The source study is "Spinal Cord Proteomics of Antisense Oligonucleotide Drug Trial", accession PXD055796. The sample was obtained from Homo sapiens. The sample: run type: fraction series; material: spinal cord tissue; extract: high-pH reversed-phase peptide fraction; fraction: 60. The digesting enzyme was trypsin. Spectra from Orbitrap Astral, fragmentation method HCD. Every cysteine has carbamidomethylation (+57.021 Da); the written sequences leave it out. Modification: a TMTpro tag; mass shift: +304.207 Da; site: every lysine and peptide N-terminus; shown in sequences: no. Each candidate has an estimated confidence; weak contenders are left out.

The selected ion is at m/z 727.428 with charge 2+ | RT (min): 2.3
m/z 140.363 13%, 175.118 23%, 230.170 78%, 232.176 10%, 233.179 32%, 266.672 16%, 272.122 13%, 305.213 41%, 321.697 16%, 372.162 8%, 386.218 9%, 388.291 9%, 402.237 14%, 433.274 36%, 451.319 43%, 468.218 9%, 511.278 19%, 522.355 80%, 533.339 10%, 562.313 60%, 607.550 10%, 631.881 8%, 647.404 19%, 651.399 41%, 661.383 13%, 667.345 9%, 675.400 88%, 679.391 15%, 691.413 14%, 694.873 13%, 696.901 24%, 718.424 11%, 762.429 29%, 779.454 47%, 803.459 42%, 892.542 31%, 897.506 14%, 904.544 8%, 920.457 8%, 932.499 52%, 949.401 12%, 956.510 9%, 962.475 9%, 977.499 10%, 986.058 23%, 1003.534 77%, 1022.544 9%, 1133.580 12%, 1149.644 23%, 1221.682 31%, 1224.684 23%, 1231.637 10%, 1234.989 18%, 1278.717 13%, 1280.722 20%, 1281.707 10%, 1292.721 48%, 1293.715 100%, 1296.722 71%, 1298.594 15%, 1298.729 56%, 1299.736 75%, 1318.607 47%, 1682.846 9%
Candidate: QELQEAK
Assignment confidence: very high, 99%
Modifications: only the fixed ones | Elemental formula: C51[13C]14H110N12[15N]4O20 | Calculated mass: 1452.8433 Da | Cleavages seen: 6 of 6 | From protein: Nuclear mitotic apparatus protein 1 (NUMA1, Q14980) | Protein positions: 847-853
Peak identities:
451.319: y_1
522.355: y_2
651.399: y_3
779.454: y_4
892.542: y_5
433.274: b_1
562.313: b_2
675.400: b_3
803.459: b_4
932.499: b_5
1003.534: b_6
762.429: y_4-NH3
647.404: a_3
718.424: precursor-H2O²⁺
305.213: tag ion